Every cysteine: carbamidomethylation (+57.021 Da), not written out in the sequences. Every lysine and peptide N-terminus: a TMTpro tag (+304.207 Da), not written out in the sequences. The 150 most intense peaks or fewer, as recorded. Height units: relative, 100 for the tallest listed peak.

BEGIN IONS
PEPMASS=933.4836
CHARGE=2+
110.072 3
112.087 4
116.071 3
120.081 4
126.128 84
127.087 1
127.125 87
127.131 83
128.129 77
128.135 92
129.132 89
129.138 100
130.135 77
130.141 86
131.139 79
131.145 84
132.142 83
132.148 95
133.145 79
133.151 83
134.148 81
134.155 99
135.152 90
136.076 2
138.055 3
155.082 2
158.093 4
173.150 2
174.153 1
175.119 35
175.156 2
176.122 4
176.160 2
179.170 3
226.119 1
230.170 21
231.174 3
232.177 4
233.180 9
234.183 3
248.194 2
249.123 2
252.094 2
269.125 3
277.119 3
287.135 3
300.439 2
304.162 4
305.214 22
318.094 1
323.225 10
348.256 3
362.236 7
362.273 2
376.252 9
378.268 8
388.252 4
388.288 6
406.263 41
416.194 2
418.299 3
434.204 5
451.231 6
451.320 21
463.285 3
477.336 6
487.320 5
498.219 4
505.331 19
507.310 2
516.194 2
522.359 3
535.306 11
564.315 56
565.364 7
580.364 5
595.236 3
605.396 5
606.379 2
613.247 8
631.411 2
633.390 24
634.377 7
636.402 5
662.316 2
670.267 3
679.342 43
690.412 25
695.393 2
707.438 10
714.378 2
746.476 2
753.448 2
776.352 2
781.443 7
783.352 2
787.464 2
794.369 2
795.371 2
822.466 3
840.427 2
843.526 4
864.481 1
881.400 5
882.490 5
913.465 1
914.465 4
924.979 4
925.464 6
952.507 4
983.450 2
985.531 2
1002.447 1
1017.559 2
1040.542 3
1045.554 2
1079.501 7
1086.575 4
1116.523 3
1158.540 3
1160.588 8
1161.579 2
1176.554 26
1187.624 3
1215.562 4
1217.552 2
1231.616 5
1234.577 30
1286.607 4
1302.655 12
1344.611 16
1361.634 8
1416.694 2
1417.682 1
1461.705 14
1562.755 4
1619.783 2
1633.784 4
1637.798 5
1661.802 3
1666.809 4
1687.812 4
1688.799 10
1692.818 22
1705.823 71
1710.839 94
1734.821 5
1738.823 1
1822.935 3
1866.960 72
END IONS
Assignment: TVQGPPTSDDIFER, confident, 99%
Chemical formula: C75[13C]7H129N19[15N]2O28; Error: +1.9 ppm; Explained intensity: 75%; Bonds covered: 12 of 13; Species: Homo sapiens; Neutral mass: 1864.953 Da; Order taken from the database: P6-T7
Annotation:
mz,ion
112.087,imm. R-NH3
120.081,imm. F
126.128,tag reporter
127.125,tag reporter
127.131,tag reporter
128.129,tag reporter
128.135,tag reporter
129.132,tag reporter
129.138,tag reporter
130.135,tag reporter
130.141,tag reporter
131.139,tag reporter
131.145,tag reporter
132.142,tag reporter
132.148,tag reporter
133.145,tag reporter
133.151,tag reporter
134.148,tag reporter
134.155,tag reporter
135.152,tag reporter
158.093,y1-NH3
175.119,y1
176.122,y1 isotope
287.135,y2-NH3
304.162,y2
305.214,cleaved tag
318.094,internal SDD
378.268,a1
406.263,b1
434.204,y3-NH3
451.231,y3
477.336,a2
487.320,b2-H2O
498.219,internal PPTSD
505.331,b2
516.194,internal PTSDD
564.315,y4
605.396,a3
613.247,internal PPTSDD
633.390,b3
662.316,y5-NH3
679.342,y5
690.412,b4
776.352,y6-H2O
787.464,b5
794.369,y6
881.400,y7
924.979,parent-NH3++
1079.501,y9
1158.540,y10-H2O
1176.554,y10
1187.624,b9
1215.562,y11-H2O
1302.655,b10
1344.611,y12-NH3
1361.634,y12

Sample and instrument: Sample: Homo sapiens. Peptides were produced with trypsin as the protease. Note that the instrument was Q Exactive HF-X. Where isotope peaks gave a fragment's charge, it was converted to its singly charged m/z.